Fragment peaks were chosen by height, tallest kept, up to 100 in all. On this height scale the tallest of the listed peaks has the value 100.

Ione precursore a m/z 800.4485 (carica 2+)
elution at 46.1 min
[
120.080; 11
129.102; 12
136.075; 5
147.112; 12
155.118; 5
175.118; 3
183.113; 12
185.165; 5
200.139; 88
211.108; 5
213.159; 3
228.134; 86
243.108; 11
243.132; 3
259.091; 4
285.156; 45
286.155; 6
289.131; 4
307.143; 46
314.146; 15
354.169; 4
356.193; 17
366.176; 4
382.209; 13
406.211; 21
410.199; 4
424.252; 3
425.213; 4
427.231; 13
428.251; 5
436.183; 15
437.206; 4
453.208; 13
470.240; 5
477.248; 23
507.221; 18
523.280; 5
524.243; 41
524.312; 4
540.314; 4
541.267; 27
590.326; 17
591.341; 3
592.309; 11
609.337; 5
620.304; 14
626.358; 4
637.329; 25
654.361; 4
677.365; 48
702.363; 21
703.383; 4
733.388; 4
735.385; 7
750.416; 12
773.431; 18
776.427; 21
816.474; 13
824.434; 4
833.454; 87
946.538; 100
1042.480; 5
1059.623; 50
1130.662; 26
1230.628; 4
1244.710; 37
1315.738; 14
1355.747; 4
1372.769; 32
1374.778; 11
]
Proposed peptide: NLGANAILGVSLAVC(+57.02)K
Chance of being right: 99%
Error: +0.6 ppm
Matched intensity: 77%
Cleavages seen: 14 of 15
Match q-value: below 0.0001
Species: Nezara viridula
Neutral mass: 1598.882 Da
Peak annotations:
129.102 y1-H2O
147.112 y1
200.139 a2
211.108 b2-NH3
228.134 b2
243.108 int GAN
285.156 b3
289.131 y2-H2O
307.143 y2
314.146 int GANA
356.193 b4
406.211 y3
453.208 b5-NH3
470.240 b5
477.248 y4
524.243 b6-NH3
541.267 b6
590.326 y5
626.358 a7
637.329 b7-NH3
654.361 b7
677.365 y6
750.416 b8-NH3
776.427 y7
833.454 y8
946.538 y9
1059.623 y10
1130.662 y11
1244.710 y12
1315.738 y13
1355.747 y14-NH3
1372.769 y14

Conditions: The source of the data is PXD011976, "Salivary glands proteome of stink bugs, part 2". The sample was sourced from Nezara viridula. The sample: material: salivary glands; sex and stage: mature female; extract: soluble protein extract, trypsin digest. Digestion enzyme: trypsin. Instrument: Q Exactive Plus.